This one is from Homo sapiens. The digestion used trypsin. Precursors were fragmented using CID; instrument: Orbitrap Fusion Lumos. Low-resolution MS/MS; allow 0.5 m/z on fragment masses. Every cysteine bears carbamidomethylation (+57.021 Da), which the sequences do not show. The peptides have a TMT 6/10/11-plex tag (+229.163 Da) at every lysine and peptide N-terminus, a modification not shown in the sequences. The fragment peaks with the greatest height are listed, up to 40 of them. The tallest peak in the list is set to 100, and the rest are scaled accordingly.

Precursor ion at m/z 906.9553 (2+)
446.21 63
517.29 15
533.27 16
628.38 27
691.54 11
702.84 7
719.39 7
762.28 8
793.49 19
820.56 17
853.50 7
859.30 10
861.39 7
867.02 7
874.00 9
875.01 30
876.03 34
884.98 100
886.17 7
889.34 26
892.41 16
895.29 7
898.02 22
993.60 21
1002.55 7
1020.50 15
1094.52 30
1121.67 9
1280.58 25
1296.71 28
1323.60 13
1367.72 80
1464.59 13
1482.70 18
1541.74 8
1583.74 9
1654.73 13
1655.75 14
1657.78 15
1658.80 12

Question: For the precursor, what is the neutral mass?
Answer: Neutral mass: 1811.896 Da; formula: (m/z − 1.00728) × 2.

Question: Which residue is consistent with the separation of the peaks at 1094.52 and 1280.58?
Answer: The residue mass of tryptophan (W) is 186.08, which matches the gap of 186.06.

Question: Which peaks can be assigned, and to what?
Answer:
- y12, 1367.72
- b2, 446.21
- y10, 1094.52
- y11, 1280.58
- parent-H2O²⁺, 898.02
- y9, 993.60
- y7, 793.49
- y13, 1482.70
- b5, 820.56
- b3, 533.27
- y8, 892.41
- b7, 1020.50
- y13-H2O, 1464.59
- b8, 1121.67
- b12, 1541.74
- b4, 719.39
- b7-H2O, 1002.55

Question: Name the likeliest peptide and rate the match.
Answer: TDSWTTVTSMTTPR, 0.99

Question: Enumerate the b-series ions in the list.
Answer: b2, b3, b4, b5, b7, b8 and b12.